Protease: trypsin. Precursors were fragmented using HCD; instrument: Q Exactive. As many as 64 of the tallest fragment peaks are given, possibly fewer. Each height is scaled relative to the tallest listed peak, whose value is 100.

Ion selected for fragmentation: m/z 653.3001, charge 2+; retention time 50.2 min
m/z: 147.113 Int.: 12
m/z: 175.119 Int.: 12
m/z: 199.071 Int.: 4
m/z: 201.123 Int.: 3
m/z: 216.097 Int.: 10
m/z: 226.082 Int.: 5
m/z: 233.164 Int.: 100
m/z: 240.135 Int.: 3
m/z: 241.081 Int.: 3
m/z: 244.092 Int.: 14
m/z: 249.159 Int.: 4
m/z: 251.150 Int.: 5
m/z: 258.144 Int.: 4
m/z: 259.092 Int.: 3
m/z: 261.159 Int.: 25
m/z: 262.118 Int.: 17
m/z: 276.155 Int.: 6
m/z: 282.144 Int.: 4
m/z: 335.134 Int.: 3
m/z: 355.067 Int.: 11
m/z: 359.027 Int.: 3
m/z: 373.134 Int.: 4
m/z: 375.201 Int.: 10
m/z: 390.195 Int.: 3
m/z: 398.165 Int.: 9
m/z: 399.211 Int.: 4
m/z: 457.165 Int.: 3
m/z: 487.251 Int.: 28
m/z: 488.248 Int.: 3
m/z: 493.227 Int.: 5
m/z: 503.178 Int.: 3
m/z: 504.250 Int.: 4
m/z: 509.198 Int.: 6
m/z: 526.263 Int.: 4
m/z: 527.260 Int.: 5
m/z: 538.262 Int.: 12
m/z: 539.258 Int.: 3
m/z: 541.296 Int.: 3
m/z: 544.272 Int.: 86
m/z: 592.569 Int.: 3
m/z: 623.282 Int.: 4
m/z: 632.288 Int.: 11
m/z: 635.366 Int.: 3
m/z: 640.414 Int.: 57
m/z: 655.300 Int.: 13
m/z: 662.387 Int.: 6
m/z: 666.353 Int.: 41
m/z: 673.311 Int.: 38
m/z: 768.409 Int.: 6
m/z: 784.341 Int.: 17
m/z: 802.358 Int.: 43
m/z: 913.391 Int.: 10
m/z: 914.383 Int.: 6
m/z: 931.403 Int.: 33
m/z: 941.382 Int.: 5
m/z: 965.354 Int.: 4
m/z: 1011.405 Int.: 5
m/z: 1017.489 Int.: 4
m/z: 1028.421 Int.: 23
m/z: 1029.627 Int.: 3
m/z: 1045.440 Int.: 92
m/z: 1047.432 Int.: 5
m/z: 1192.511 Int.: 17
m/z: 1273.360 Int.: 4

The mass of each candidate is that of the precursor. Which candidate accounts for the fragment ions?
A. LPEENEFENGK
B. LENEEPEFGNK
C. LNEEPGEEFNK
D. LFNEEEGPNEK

The answer is LFNEEEGPNEK, option D.

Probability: 99%
What each peak is: 147.113: y1, 216.097: internal NE-28, 226.082: internal NE-18, 233.164: a2, 241.081: internal EE-18, 244.092: internal NE, 258.144: y2-18, 259.092: internal EE, 261.159: b2, 262.118: internal FN, 276.155: y2, 373.134: internal NEE, 375.201: b3, 390.195: y3, 398.165: internal EGPN, 487.251: y4, 504.250: b4, 526.263: y5-18, 544.272: y5, 655.300: y6-18, 673.311: y6, 784.341: y7-18, 802.358: y7, 913.391: y8-18, 914.383: y8-17, 931.403: y8, 1028.421: y9-17, 1045.440: y9, 1192.511: y10